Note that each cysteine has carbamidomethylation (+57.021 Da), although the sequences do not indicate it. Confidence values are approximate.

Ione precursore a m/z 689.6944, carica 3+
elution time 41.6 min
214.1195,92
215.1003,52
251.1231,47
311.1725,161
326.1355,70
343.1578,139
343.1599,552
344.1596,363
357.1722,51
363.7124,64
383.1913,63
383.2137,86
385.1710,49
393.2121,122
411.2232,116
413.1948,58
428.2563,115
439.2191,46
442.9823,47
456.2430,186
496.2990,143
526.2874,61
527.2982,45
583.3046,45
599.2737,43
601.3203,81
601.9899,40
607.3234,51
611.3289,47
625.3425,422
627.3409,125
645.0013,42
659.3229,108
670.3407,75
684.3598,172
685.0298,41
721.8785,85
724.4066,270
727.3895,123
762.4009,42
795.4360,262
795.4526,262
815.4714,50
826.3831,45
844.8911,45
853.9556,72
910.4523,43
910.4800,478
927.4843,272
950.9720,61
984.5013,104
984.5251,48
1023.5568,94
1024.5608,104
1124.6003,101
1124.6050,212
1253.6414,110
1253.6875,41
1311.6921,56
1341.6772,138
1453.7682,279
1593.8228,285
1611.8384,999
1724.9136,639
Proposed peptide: VNQ(+0.98)IGTLSETIDAVELAHR, favoured, 75%; else VN(+0.98)QIGTLSETIDAVELAHR, outside chance, 20%
Too few site-determining ions to place the modification firmly.
Protein: Enolase (eno, B8GW68) | Taxon: Caulobacter vibrioides | Observed mass: 2066.061 Da
Peak identities for the leading candidate: 383.2137 [y3+] | 496.2990 [y4+] | 625.3425 [y5+] | 724.4066 [y6+] | 795.4526 [y7+] | 910.4800 [y8+] | 1023.5568 [y9+] | 1124.6050 [y10+] | 1253.6414 [y11+] | 1453.7682 [y13+] | 1611.8384 [y15+] | 1724.9136 [y16+] | 927.4843 [y17++] | 984.5013 [y18++] | 214.1195 [b2+] | 343.1599 [b3+] | 456.2430 [b4+] | 727.3895 [b7+] | 607.3234 [y5-H2O+] | 1593.8228 [y15-H2O+] | 853.9556 [y16-H2O++] | 326.1355 [b3-NH3+] | 439.2191 [b4-NH3+] | 1024.5608 [y9+ 13C]

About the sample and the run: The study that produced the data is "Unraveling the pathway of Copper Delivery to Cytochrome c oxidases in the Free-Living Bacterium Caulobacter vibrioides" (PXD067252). The biological source of the sample is Caulobacter vibrioides NA1000. Recorded for this sample: strain: NA1000; material: whole cells. Protein digestion was performed with trypsin. Instrument | timsTOF Pro.